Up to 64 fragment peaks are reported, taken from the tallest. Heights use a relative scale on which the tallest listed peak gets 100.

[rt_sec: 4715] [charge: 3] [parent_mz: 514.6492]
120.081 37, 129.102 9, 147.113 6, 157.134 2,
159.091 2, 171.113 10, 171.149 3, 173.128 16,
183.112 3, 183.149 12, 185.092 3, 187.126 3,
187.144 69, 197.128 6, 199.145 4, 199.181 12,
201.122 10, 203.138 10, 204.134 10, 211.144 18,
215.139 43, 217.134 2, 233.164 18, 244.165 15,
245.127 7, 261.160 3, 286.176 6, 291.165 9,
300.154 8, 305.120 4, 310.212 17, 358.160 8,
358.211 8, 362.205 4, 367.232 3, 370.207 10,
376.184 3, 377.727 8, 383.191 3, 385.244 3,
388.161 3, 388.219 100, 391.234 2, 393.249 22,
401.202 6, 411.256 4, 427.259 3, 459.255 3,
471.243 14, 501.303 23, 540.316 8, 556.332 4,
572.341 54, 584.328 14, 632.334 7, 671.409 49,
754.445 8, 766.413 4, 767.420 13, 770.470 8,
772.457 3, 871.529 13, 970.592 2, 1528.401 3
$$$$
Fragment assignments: imm. F (120.081), y1-H2O+ (129.102), y1+ (147.113), int. VA (171.113), int. VV-CO (171.149), int. VT-CO (173.128), int. VT-H2O (183.112), int. PL-CO (183.149), int. PS (185.092), a2+ (187.144), b2-H2O+ (197.128), int. VV (199.145), int. VT (201.122), y2+ (204.134), int. PL (211.144), b2+ (215.139), int. FP-CO (217.134), int. LF-CO (233.164), int. FP (245.127), int. LF (261.160), y3+ (291.165), int. PLV (310.212), int. LFP (358.211), b3+ (362.205), y4-H2O+ (370.207), y4+ (388.219), int. PLVT (411.256), y9-H2O++ (427.259), b4+ (459.255), y5+ (501.303), b5+ (572.341), b6+ (671.409), b7-H2O+ (754.445), y8+ (770.470), b7+ (772.457), b8+ (871.529), b9+ (970.592)
Best candidate: TLFPLVTVVALPSGK - 99%
Modified residues: none; Share of listed intensity explained: 76%; Source protein: 1-Cys peroxiredoxin (PSYICH_LOCUS8842, A0A9P0GD88); Protein positions: 196-210

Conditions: The sample originates from Psylliodes chrysocephalus. Experimental condition: material: whole body, adult females (pool of 4). Protein digestion was performed with trypsin. Spectra were acquired by HCD fragmentation; the instrument was Q Exactive.